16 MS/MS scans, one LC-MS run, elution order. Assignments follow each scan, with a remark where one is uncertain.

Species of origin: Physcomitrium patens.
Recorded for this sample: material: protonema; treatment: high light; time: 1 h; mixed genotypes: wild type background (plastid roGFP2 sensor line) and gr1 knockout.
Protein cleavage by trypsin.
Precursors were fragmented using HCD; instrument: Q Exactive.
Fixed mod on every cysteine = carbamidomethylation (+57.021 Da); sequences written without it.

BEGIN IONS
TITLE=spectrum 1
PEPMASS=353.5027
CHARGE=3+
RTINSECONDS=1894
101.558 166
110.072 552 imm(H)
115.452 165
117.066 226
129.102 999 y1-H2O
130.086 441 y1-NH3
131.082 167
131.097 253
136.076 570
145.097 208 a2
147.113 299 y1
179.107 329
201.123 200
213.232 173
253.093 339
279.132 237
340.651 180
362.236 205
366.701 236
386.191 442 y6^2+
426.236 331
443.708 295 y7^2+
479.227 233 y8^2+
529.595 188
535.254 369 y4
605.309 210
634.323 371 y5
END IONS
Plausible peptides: {"TADHVLCDK": 0.99}
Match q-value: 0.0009
Taxon: Physcomitrium patens
Neutral mass: 1057.486 Da

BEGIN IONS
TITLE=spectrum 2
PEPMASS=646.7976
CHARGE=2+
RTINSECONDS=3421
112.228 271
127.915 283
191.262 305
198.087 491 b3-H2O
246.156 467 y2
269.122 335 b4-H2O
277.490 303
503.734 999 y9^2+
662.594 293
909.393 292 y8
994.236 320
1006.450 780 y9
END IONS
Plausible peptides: {"AGSAPEGSQFDAR": 0.90}
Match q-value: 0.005
Neutral mass: 1291.581 Da

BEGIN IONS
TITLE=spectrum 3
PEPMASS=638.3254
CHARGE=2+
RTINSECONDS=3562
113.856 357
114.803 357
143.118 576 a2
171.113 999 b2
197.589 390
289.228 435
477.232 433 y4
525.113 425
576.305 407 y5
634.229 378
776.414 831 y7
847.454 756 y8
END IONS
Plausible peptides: {"VAEEATVVENSK": 0.90}
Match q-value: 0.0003
Taxon: Physcomitrium patens
Neutral mass: 1274.636 Da

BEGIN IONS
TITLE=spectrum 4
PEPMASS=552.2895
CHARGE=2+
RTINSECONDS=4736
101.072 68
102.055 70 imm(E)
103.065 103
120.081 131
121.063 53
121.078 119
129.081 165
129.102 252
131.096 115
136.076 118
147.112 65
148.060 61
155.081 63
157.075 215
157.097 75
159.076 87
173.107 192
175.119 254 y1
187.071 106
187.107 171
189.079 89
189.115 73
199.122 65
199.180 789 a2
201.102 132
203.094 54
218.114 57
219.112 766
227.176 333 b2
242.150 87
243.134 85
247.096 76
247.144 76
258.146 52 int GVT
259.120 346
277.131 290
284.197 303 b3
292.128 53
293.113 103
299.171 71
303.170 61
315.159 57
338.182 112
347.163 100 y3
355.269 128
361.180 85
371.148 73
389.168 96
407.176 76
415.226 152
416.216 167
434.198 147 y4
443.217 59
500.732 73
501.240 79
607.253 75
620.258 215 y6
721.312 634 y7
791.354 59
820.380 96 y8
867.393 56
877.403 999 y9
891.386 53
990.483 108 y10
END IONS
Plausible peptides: {"LLGVTGESGDR": 0.99}
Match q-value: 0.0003
Neutral mass: 1102.564 Da

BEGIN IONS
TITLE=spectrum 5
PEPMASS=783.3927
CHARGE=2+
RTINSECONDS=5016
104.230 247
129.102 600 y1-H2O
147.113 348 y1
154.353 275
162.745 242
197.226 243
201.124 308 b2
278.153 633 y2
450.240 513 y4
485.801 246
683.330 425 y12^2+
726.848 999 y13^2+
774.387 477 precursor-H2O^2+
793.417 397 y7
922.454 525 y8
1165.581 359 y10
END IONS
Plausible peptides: {"ISAEDKETIETAMK": 0.99}
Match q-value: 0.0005
Taxon: Physcomitrium patens
Neutral mass: 1564.771 Da

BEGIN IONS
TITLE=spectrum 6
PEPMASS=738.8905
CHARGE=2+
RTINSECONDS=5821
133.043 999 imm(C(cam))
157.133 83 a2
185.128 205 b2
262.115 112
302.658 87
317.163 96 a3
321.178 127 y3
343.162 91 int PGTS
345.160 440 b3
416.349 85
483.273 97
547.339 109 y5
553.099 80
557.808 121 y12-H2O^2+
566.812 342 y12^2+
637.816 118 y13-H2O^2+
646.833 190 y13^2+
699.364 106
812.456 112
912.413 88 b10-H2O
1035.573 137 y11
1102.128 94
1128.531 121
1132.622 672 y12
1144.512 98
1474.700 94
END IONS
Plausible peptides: {"LACPGTSSGVIISSK": 0.90}
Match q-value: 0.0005
Neutral mass: 1475.766 Da

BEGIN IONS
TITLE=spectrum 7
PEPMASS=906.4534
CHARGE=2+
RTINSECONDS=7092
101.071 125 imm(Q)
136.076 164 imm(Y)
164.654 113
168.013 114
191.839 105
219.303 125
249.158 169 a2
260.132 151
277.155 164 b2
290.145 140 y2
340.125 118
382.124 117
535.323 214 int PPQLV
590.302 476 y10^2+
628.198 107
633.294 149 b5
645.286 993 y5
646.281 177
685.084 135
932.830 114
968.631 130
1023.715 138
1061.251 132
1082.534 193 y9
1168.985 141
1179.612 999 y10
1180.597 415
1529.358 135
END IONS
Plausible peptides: {"YLQNNPPQLVPEEDR": 0.90}
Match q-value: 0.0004
Taxon: Physcomitrium patens
Neutral mass: 1810.892 Da

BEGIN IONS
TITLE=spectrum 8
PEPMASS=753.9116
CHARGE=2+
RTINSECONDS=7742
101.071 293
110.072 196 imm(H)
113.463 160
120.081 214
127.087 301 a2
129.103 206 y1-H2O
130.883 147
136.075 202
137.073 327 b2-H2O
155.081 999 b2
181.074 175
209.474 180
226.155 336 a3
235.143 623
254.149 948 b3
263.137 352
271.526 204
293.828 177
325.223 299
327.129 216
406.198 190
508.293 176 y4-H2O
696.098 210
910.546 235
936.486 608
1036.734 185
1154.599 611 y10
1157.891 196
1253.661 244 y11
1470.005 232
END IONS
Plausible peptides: {"GPVVDETALVEHLK": 0.90}
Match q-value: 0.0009
Taxon: Physcomitrium patens
Neutral mass: 1505.809 Da

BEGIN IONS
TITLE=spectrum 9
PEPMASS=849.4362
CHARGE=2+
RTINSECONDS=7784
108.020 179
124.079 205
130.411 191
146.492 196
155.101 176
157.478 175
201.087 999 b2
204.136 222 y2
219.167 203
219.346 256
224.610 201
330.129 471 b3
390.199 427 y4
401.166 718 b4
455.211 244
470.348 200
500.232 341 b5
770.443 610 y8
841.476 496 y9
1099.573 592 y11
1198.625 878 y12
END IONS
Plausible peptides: {"AEEAVVEEAPALVGEGK": 0.99}
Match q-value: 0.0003
Taxon: Physcomitrium patens
Neutral mass: 1696.858 Da

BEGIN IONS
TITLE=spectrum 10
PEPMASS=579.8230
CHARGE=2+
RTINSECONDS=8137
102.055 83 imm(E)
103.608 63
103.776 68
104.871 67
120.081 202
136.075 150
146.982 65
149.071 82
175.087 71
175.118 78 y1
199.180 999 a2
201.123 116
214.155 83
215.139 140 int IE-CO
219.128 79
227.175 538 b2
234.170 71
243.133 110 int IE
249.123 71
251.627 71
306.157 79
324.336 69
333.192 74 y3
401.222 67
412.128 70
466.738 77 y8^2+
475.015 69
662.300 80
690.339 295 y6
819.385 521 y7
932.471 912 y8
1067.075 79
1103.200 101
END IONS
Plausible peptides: {"LIIEDLESAR": 0.99}
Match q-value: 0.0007
Taxon: Physcomitrium patens
Neutral mass: 1157.631 Da

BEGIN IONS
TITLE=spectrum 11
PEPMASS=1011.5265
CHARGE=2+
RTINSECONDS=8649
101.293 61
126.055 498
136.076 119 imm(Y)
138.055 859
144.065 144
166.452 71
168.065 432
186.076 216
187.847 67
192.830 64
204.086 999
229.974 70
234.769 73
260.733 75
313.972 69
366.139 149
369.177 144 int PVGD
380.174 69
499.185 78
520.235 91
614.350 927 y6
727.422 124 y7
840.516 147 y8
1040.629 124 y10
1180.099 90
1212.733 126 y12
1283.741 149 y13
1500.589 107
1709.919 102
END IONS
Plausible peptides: {"YDSSANTATATVIIPVGDVK": 0.90}
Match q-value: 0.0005
Taxon: Physcomitrium patens
Neutral mass: 2021.038 Da

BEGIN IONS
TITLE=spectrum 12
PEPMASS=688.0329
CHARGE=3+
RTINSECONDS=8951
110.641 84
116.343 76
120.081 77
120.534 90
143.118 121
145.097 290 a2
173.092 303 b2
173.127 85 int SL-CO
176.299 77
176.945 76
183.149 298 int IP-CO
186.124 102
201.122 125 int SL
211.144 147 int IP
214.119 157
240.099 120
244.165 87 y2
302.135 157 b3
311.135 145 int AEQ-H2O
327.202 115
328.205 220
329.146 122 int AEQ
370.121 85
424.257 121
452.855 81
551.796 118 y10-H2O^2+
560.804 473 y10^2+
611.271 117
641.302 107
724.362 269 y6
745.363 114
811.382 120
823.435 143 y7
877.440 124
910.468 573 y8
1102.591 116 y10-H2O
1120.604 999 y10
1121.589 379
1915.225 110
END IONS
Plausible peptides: {"TAEQAASLGIPLSVLDDHPK": 0.90}
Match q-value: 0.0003
Neutral mass: 2061.077 Da

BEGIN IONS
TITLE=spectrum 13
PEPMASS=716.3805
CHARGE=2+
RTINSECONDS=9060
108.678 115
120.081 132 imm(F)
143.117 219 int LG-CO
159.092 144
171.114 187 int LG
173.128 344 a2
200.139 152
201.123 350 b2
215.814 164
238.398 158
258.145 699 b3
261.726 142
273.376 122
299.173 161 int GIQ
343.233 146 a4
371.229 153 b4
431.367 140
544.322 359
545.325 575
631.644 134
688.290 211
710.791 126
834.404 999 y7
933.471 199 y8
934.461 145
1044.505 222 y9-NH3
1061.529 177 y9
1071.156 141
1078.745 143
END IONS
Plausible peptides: {"SLGIQVPDFDNVK": 0.90}
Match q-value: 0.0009
Taxon: Physcomitrium patens
Neutral mass: 1430.746 Da

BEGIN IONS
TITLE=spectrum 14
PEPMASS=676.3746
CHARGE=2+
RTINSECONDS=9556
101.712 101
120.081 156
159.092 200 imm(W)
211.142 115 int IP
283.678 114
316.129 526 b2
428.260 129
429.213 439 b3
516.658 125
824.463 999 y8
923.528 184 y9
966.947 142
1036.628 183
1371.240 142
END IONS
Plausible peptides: {"WEIVPVEIPGGR": 0.90}
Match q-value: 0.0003
Taxon: Physcomitrium patens
Neutral mass: 1350.735 Da

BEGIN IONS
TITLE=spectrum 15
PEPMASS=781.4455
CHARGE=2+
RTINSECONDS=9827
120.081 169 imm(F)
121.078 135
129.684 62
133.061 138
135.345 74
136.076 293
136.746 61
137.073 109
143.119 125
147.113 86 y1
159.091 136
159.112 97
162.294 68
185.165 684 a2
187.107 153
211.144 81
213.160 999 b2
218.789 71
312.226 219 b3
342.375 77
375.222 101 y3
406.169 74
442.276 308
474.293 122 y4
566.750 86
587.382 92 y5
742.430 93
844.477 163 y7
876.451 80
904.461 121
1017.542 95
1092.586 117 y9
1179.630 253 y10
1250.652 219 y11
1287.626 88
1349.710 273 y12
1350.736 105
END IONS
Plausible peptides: {"IVVASTFEQIVLDK": 0.99}
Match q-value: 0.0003
Taxon: Physcomitrium patens
Neutral mass: 1560.876 Da

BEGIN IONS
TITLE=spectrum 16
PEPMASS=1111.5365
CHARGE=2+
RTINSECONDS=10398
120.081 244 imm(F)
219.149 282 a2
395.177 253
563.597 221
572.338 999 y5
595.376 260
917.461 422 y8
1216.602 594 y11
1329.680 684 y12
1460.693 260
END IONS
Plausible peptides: {"VFEGEEAMLDAITEDPQSLK": 0.60}
Neutral mass: 2221.058 Da